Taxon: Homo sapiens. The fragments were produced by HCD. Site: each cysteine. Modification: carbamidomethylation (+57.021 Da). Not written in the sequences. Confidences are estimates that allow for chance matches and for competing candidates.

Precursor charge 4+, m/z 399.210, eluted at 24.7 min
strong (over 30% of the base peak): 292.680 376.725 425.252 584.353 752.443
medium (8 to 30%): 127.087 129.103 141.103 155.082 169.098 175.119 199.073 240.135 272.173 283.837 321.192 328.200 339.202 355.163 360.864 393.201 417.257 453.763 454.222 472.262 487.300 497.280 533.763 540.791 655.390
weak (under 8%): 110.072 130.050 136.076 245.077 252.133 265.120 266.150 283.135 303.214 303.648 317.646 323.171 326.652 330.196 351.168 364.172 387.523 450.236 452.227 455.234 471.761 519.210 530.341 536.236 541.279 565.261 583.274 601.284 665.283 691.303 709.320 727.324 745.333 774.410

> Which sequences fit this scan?
EKVDESGPPAPSKPR
Estimated probability: 0.99
Next best: none

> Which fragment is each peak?
  127.09 int(GP-CO)
  141.10 int(PA-CO)
  155.08 int(GP)
  169.10 int(PA)
  175.12 y1
  240.14 b2-H2O
  245.08 int(DE)
  252.13 int(GPP)
  266.15 int(PPA)
  272.17 y2
  283.84 y8+++
  292.68 y5++
  323.17 int(GPPA)
  328.20 y6++
  339.20 b3-H2O
  376.73 y7++
  425.25 y8++
  450.24 int(PPAPS)
  453.76 y9++
  487.30 y4
  497.28 y10++
  583.27 b5-H2O
  584.35 y5
  601.28 b5
  655.39 y6
  727.32 b7-H2O
  745.33 b7
  752.44 y7

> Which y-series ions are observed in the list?
y1, y2, y4, y5, y6, y7, y8, y9 and y10.

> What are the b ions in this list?
b5 and b7.

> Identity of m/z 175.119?
The peak at m/z 175.119 belongs to y1, i.e. the last residue (R), charge 1+.